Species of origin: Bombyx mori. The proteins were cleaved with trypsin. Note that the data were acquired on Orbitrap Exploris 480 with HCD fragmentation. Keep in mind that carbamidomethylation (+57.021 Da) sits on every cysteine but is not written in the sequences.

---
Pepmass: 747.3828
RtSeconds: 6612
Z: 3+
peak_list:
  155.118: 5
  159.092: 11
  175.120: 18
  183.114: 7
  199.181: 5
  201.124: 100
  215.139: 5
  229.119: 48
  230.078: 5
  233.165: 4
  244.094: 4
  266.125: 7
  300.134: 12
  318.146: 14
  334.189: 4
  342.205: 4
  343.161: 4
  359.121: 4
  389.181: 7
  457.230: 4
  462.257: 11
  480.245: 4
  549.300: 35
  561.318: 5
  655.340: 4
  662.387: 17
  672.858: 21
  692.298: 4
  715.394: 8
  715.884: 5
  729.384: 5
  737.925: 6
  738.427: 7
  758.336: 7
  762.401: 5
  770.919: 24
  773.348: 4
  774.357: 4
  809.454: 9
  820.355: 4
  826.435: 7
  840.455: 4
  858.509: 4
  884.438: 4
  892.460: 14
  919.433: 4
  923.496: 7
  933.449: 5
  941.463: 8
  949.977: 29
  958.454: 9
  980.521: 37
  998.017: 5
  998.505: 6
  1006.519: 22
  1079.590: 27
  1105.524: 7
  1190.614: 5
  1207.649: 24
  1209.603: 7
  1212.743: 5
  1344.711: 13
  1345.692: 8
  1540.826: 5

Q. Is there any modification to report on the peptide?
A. Yes. Mods: deamidation on N1.

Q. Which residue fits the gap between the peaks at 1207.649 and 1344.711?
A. The gap equals 137.062 and corresponds to histidine (H), which has a residue mass of 137.059.

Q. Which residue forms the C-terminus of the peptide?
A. Arginine, i.e. R.

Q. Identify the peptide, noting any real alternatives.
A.
#1 N[Deamidated]LLDNEPVHQVGNFISSSLR - 0.95

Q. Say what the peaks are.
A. y_1 175.12, a_2 201.12, b_2 229.12, internal DN 230.08, internal NE 244.09, internal HQ 266.13, internal PVH 334.19, b_3 342.21, internal LDN 343.16, internal DNE 359.12, b_4 457.23, y_8²⁺ 462.26, y_5 549.30, internal PVHQV 561.32, y_6 662.39, y_12²⁺ 672.86, y_14-NH3²⁺ 762.40, y_14²⁺ 770.92, y_7 809.45, y_15-H2O²⁺ 826.44, y_16²⁺ 892.46, y_8 923.50, b_17²⁺ 933.45, y_17-NH3²⁺ 941.46, y_17²⁺ 949.98, y_9 980.52, y_18²⁺ 1006.52, y_10 1079.59, y_11-NH3 1190.61, y_11 1207.65, y_12 1344.71, y_14 1540.83

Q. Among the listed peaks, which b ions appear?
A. b2, b3, b4 and b17.

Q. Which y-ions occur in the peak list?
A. y1, y5, y6, y7, y8, y9, y10, y11, y12, y14, y16, y17 and y18.

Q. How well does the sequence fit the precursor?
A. We calculate m/z 747.3817, so the error is +1.5 ppm.

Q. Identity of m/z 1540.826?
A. The ion at m/z 1540.826 is y_14, corresponding to the last 14 residues (PVHQVGNFISSSLR), charge 1+.